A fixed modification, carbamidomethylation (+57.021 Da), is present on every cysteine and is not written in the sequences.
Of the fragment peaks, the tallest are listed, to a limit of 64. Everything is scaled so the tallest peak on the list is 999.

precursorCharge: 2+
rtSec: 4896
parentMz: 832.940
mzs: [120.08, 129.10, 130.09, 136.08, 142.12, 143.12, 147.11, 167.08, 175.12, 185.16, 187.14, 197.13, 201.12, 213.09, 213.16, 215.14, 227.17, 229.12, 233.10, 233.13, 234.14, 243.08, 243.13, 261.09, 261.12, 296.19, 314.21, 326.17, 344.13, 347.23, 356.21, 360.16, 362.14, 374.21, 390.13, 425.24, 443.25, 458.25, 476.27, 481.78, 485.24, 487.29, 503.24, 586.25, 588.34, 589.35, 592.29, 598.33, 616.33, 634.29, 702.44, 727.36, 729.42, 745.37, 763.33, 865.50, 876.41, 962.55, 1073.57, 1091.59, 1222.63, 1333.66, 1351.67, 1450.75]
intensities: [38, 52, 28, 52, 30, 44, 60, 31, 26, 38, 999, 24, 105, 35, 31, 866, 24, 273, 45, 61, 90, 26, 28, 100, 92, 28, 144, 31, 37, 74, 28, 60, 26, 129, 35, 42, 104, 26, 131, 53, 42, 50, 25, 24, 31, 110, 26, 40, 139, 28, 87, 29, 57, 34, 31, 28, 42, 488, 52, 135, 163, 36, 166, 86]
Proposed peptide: TLVEMEPYLLELSK
Estimated probability: 99%
Competing matches: none found
Formula: C76H125N15O24S
Intensity explained: 90%
Bonds covered: 12 of 13
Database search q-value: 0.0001
Source protein: Diphthine--ammonia ligase (Dph6, Q9CQ28)
Location: 179-192
Organism: Mus musculus
Stretches of unproven order: T1-L2
Labelled peaks: y1 +K (147.11); y2 +S (234.14); y3 +L (347.23); y4 +E (476.27); y5 +L (589.35); y6 +L (702.44); y7 +Y (865.50); y8 +P (962.55); y8²⁺ (481.78); y9 +E (1091.59); y10 +M (1222.63); y11 +E (1351.67); y12 +V (1450.75); b2 +TL (215.14); b3 +V (314.21); b4 +E (443.25); y1-H2O (129.10); y1-NH3 (130.09); y4-H2O (458.25); y9-H2O (1073.57); y11-H2O (1333.66); b2-H2O (197.13); b3-H2O (296.19); b4-H2O (425.24); a2 (187.14); internal LV-CO (185.16); internal LS (201.12); internal LV (213.16); internal LL (227.17); internal VE (229.12); internal EM-CO (233.10); internal PY-CO (233.13); internal EM-H2O (243.08); internal LE (243.13); internal EM (261.09); internal PY (261.12); internal LLE (356.21); internal VEM (360.16); internal PYL (374.21); internal EME (390.13); internal PYLL (487.29); internal EPYL (503.24); internal PYLLE (616.33); internal PYLLEL (729.42); immonium Y (136.08)

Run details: The biological material was derived from Mus musculus. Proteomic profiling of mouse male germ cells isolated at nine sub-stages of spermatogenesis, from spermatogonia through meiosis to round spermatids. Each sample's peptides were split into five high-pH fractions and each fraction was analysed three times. The proteins had been digested by trypsin. The instrument in this experiment was Q Exactive HF; ions were fragmented by HCD.